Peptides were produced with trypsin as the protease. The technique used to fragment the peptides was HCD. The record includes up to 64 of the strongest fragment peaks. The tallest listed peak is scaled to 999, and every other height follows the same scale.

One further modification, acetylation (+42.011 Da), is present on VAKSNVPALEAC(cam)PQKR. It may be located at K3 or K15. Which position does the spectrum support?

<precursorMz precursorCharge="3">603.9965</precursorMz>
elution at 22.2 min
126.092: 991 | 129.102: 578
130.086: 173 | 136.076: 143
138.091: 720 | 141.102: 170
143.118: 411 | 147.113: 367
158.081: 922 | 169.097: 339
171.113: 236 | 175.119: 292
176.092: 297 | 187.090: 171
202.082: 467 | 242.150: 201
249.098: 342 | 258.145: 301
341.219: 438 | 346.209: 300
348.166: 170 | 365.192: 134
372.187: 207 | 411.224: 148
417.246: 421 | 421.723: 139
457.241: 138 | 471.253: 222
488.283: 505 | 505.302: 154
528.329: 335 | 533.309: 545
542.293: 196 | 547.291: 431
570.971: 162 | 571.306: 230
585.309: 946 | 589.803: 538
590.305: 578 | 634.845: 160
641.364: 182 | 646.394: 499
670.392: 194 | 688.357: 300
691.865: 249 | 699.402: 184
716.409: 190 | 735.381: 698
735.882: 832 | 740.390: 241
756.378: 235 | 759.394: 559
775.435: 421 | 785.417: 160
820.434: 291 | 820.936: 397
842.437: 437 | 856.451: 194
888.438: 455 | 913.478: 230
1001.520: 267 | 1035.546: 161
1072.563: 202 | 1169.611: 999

Judged by y10 2+ at 585.309, y13 2+ at 735.381 and y10 at 1169.611, the fit is to K3 and not to K15. Site assignment: K3 (VAK(ac)SNVPALEAC(cam)PQKR).

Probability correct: 0.90
Peak identities: 126.09 immonium K(ac)-NH3; 143.12 a2; 171.11 b2; 175.12 y1; 341.22 b3; 372.19 int. K(ac)SN; 411.22 b4-NH3; 471.25 int. K(ac)SNV; 528.33 y4; 542.29 b5; 547.29 y14 3+; 570.97 y15 3+; 571.31 y15 3+ isotope; 585.31 y10 2+; 634.85 y11 2+; 641.36 b6; 688.36 y5; 691.87 y12 2+; 735.38 y13 2+; 735.88 y13 2+ isotope; 759.39 y6; 820.43 y14 2+; 820.94 y14 2+ isotope; 888.44 y7; 1001.52 y8; 1072.56 y9; 1169.61 y10